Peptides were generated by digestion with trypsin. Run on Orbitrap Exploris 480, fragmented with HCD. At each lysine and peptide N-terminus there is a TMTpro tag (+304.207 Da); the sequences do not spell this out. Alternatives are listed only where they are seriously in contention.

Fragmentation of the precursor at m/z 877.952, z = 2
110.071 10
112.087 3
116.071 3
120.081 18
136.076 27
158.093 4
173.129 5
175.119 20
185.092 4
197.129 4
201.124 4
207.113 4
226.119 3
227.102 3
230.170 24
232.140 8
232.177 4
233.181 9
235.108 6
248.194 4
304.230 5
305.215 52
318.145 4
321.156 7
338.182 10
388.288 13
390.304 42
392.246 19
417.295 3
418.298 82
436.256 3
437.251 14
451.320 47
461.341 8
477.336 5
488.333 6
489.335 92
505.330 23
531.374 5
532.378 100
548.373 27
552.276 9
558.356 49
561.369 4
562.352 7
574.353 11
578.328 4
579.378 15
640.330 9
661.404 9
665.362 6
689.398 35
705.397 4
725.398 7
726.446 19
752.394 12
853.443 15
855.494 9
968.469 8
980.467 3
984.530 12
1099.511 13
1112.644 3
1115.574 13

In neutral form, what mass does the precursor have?
It comes to 1753.889 Da, via (m/z − 1.00728) × 2.

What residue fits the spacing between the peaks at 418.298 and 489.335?
Observed difference: 71.037. Matching residue: alanine (A). Residue mass: 71.037.

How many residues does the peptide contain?
Peptide length = 9 residues.

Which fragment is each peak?
451.320 y1 +K
579.378 y2 +Q
726.446 y3 +F
855.494 y4 +E
984.530 y5 +E
1115.574 y6 +M
418.298 b1 +L
489.335 b2 +A
640.330 b3 +C[+47.9847]
561.369 y2-H2O
562.352 y2-NH3
390.304 a1
461.341 a2
120.081 Imm-F
305.215 intact tag

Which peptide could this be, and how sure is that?
LAC[+47.9847]MEEFQK - good

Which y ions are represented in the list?
y1, y2, y3, y4, y5 and y6.

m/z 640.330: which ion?
m/z 640.330 is identified as b3, representing the first 3 residues (LAC), charge 1+.

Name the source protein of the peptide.
Cytoskeleton-associated protein 5 (CKAP5, Q14008), residues 617 to 625.

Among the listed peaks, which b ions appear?
b1, b2 and b3.